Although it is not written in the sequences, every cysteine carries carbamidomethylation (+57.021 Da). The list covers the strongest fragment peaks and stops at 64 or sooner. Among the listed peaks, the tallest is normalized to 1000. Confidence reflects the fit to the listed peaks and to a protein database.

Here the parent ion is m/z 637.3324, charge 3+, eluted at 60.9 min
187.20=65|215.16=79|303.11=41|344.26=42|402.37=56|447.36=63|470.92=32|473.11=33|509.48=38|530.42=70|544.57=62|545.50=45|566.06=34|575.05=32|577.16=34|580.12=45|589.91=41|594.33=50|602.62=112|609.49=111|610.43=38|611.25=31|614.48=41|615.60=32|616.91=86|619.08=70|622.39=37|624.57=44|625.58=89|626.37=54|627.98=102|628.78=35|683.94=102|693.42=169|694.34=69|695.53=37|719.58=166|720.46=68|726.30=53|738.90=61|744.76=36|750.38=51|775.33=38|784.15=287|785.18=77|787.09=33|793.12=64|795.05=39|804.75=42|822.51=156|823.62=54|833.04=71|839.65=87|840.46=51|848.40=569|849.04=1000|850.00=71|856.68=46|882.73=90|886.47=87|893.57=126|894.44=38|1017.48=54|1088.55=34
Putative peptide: TLEEAVDKMAEYQVGVK (0.99)
Molecular formula: C83H136N20O29S
Precursor mass error: +13.1 ppm
Matched intensity: 49%
Neutral mass: 1908.975 Da
Annotated peaks: a2 (187.20); b2 (215.16); b3 (344.26); y4 (402.37); y8^2+ (447.36); b9^2+ (509.48); y5 (530.42); b11^2+ (609.49); y11-H2O^2+ (625.58); y12^2+ (683.94); y6 (693.42); y6 13C (694.34); y13^2+ (719.58); y14^2+ (784.15); y7 (822.51); y7 13C (823.62); b15^2+ (833.04); y15-H2O^2+ (839.65); y15^2+ (848.40); b16^2+ (882.73); b8 (886.47); y8 (893.57); y8 13C (894.44); b9 (1017.48); b10 (1088.55)

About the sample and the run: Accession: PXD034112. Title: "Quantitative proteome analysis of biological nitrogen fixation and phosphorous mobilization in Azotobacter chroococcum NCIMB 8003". The sample: organism: Azotobacter chroococcum; strain: NCIMB 8003; material: cells. The proteins had been digested by trypsin. MS/MS on Orbitrap Fusion, fragmentation by CID. MS2 resolution: low (0.5 m/z tolerance).